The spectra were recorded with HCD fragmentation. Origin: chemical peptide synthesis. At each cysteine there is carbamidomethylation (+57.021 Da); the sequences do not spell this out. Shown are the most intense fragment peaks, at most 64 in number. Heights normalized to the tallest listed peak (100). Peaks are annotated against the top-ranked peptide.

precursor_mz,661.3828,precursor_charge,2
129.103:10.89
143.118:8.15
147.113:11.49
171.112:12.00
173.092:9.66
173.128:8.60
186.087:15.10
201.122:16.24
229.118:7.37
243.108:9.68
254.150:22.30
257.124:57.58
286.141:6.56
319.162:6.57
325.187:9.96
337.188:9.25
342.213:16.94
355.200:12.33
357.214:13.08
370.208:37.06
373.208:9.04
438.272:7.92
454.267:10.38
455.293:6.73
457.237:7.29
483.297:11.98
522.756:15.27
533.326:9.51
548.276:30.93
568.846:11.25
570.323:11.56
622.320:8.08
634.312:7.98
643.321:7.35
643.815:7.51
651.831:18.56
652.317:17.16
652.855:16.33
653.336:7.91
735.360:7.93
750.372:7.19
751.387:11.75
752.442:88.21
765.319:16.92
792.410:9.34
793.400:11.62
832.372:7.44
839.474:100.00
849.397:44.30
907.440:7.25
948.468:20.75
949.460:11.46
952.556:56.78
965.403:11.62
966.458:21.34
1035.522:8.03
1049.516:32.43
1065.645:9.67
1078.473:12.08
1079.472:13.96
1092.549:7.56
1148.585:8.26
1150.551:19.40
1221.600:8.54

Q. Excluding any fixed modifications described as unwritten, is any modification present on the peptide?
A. No, nothing to report.

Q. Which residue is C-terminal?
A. Lysine, i.e. K.

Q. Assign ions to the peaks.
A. y1 147.113 | y7 752.442 | y8 839.474 | y9 952.556 | y10 1065.645 | y10++ 533.326 | y11++ 568.846 | b2 186.087 | b3 257.124 | b4 370.208 | b5 483.297 | b6 570.323 | y1-H2O 129.103 | a4 342.213

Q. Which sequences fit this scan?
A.
1. ANALLSPPRAPSK (confidence 0.99)

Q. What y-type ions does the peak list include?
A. y1, y7, y8, y9, y10 and y11.

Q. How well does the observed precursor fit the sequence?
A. m/z calculated: 661.3830. Resulting error: -0.3 ppm.

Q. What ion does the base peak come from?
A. m/z 839.474 is identified as y8, representing the last 8 residues (SPPRAPSK), charge 1+.